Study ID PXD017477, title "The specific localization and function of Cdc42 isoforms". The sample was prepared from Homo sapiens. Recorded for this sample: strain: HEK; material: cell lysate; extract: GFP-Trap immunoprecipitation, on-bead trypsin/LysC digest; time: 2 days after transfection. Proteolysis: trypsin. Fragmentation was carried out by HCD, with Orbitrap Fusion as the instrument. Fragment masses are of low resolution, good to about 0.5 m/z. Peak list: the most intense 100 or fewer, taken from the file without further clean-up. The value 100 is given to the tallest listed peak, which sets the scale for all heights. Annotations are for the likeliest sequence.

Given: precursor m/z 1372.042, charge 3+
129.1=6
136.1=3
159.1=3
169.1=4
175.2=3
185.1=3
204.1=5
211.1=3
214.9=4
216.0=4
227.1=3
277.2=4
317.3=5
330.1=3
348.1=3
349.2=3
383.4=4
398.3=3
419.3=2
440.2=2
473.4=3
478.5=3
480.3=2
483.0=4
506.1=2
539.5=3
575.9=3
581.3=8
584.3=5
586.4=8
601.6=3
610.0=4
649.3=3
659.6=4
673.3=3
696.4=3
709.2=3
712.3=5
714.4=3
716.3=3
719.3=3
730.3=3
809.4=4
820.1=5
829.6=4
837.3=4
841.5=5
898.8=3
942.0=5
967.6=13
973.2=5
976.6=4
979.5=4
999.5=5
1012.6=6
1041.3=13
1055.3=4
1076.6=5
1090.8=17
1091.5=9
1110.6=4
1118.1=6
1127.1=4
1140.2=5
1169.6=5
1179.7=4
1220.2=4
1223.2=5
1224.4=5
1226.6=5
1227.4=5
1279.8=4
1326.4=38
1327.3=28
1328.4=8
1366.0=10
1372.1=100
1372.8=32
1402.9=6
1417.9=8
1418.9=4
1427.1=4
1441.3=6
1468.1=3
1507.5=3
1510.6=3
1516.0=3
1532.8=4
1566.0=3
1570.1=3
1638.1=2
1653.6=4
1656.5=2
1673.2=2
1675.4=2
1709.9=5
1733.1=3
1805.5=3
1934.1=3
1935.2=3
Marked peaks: 129.1 = y1-H2O+ | 136.1 = Y immonium | 159.1 = y3++ | 204.1 = y2+ | 277.2 = b2+ | 317.3 = y3+ | 330.1 = b3-H2O+ | 348.1 = b3+ | 419.3 = a4+ | 480.3 = y4+ | 581.3 = y5+ | 584.3 = b5+ | 696.4 = y6+ | 712.3 = b6+ | 809.4 = y7+ | 841.5 = b7+ | 967.6 = y18++ | 979.5 = y9+ | 1012.6 = b9+ | 1041.3 = b19++ | 1090.8 = b20++ | 1179.7 = y11+ | 1279.8 = b24-H2O++ | 1366.0 = prec-H2O+++ | 1402.9 = b26-H2O++ | 1468.1 = b27++ | 1532.8 = b28++ | 1653.6 = b31++ | 1709.9 = b32++ | 1934.1 = y18+ | 1935.2 = y18+ 13C
ID: LYAVHQEGNKN(+0.98)VGLDIEAEVPAVKDMLEAGILDTYLGK, medium
Observed mass: 4113.104 Da